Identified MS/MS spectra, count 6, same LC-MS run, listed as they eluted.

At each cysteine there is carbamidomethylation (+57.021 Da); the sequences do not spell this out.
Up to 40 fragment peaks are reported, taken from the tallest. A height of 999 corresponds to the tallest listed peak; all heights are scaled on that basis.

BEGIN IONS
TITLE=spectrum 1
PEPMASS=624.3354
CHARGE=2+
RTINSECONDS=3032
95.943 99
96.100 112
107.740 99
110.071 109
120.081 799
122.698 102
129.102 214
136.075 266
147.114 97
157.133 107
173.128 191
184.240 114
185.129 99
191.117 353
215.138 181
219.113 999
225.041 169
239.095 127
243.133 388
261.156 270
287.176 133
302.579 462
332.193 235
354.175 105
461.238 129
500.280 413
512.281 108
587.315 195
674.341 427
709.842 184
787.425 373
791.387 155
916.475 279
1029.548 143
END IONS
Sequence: FALELSSPAANK, 99%
Chemical formula: C56H90N14O18
Precursor error: +0.4 ppm
Neutral mass: 1246.656 Da
Peak assignments:
imm. F: 120.08
y1-H2O: 129.10
y1: 147.11
int(AL-CO): 157.13
int(AL): 185.13
a2: 191.12
int(LE-CO): 215.14
b2: 219.11
int(LE): 243.13
y2: 261.16
b3: 332.19
int(PAAN): 354.18
b4: 461.24
y5: 500.28
y6: 587.32
y7: 674.34
y8: 787.43
b9: 916.48
y10: 1029.55

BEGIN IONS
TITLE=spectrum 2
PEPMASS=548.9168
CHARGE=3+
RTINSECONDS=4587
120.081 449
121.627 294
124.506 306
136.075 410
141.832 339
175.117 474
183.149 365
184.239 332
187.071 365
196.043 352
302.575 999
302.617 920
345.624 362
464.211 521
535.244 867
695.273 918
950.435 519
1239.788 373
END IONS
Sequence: DATMYLAALCASSDR, 90%
Chemical formula: C67H109N19O25S2
Precursor error: +0.1 ppm
Neutral mass: 1643.729 Da
Peak assignments:
imm. Y: 136.08
y1: 175.12
b2: 187.07
y4: 464.21
y5: 535.24
y6: 695.27
y9: 950.44

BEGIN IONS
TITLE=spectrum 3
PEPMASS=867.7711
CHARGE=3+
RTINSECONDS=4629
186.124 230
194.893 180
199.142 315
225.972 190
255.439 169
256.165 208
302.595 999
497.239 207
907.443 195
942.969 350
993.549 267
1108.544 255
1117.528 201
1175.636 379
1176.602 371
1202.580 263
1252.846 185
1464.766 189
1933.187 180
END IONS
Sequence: VVGLNSM(ox)ASDFGVTVDYLDRDLAK, 90%
Chemical formula: C113H181N29O39S
Precursor error: +4.7 ppm
Neutral mass: 2600.291 Da
Peak assignments:
b2: 199.14
b3: 256.17
y16^2: 907.44
y17^2: 942.97
y8: 993.55
y9: 1108.54
y13: 1464.77

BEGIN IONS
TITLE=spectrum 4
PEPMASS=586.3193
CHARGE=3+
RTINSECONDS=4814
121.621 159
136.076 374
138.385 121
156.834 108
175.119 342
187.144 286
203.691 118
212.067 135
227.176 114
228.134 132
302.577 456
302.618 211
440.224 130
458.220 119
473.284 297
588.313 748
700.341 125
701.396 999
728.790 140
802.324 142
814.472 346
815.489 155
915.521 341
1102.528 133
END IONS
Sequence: LNETLEAATLIDNAIR, 99%
Chemical formula: C75H129N21O27
Precursor error: -0.3 ppm
Neutral mass: 1755.936 Da
Peak assignments:
y1: 175.12
int(LI): 227.18
b2: 228.13
b4: 458.22
y4: 473.28
y5: 588.31
b6: 700.34
y6: 701.40
y7: 814.47
y8: 915.52

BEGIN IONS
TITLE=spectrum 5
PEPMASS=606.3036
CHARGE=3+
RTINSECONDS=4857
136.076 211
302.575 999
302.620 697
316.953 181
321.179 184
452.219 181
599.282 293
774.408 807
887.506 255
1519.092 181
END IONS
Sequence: LREFIDLEAMFMSSK, 90%
Chemical formula: C81H129N19O24S2
Precursor error: -0.5 ppm
Neutral mass: 1815.889 Da
Peak assignments:
y3: 321.18
y4: 452.22
y5: 599.28
b6: 774.41
b7: 887.51

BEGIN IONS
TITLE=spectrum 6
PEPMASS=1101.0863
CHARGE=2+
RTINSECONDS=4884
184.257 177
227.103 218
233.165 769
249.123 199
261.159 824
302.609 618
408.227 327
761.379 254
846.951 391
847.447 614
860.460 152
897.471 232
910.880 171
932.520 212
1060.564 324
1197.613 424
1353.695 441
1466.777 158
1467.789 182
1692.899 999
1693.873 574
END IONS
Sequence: FIFTPELGVHSLVWDEALK, 99%
Chemical formula: C106H157N23O28
Precursor error: +0.5 ppm
Neutral mass: 2200.158 Da
Peak assignments:
int(PE): 227.10
a2: 233.17
int(FT): 249.12
b2: 261.16
b3: 408.23
y6: 761.38
y15^2: 846.95
y15^2 iso1: 847.45
y7: 860.46
y16^2: 897.47
y9: 1060.56
y10: 1197.61
y12: 1353.70
y13: 1466.78
y13 iso1: 1467.79
y15: 1692.90

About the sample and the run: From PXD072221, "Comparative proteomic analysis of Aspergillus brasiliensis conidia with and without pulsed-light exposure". The sample was prepared from Aspergillus brasiliensis CBS 101740. Sample conditions: strain: CBS 101740; material: conidia; treatment: untreated control; dose: 0 J/cm2. enzyme=trypsin. Note that the instrument was Q Exactive HF.